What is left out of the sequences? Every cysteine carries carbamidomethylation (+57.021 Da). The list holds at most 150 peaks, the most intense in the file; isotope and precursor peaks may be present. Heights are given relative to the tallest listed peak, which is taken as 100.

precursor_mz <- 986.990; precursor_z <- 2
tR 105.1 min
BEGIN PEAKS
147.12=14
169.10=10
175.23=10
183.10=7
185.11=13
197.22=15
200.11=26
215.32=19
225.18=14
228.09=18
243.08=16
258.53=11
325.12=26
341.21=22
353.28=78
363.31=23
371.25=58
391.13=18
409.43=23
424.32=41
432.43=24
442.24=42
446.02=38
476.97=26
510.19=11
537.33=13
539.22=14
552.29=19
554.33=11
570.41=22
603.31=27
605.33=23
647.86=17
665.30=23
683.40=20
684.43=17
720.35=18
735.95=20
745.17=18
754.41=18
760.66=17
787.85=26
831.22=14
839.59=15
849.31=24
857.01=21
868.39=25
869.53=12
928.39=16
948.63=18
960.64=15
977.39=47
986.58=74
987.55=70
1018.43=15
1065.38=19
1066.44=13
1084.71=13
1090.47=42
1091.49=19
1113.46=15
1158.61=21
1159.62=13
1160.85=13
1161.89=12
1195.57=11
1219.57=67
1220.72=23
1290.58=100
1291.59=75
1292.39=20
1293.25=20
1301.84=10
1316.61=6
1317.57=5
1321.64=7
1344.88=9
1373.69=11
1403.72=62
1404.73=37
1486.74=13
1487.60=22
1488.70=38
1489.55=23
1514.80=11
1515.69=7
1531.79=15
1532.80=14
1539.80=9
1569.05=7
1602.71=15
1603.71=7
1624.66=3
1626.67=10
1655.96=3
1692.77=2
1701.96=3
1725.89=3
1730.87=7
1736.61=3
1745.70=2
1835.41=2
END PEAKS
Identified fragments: 147.12 is y1 | 363.31 is y3 | 605.33 is y5 | 720.35 is y6 | 849.31 is y7 | 977.39 is y8 | 1090.47 is y9 | 1219.57 is y10 | 1290.58 is y11 | 1403.72 is y12 | 1531.79 is y13 | 1602.71 is y14 | 1730.87 is y15 | 243.08 is b2 | 371.25 is b3 | 442.24 is b4 | 570.41 is b5 | 683.40 is b6 | 754.41 is b7 | 225.18 is b2-H2O | 353.28 is b3-H2O | 424.32 is b4-H2O | 552.29 is b5-H2O | 665.30 is b6-H2O | 1091.49 is y9 M+1 | 1220.72 is y10 M+1 | 1291.59 is y11 M+1 | 1404.73 is y12 M+1 | 1532.80 is y13 M+1 | 1603.71 is y14 M+1
Likeliest peptide: ELQAQLAELQEDLESEK 0.99
Elemental formula: C83H137N21O34
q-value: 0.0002
Organism: Danio rerio
Measured neutral mass: 1971.965 Da

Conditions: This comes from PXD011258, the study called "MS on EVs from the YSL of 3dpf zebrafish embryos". Species of origin: Danio rerio. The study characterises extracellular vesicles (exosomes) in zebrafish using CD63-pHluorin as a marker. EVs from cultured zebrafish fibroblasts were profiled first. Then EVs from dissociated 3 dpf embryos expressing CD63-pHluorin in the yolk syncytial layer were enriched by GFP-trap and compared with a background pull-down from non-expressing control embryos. Conditions of this sample: material: extracellular vesicles. Proteins were cut into peptides with trypsin. Acquired on LTQ Orbitrap with HCD. The fragment scans are low resolution (about ±0.5 m/z).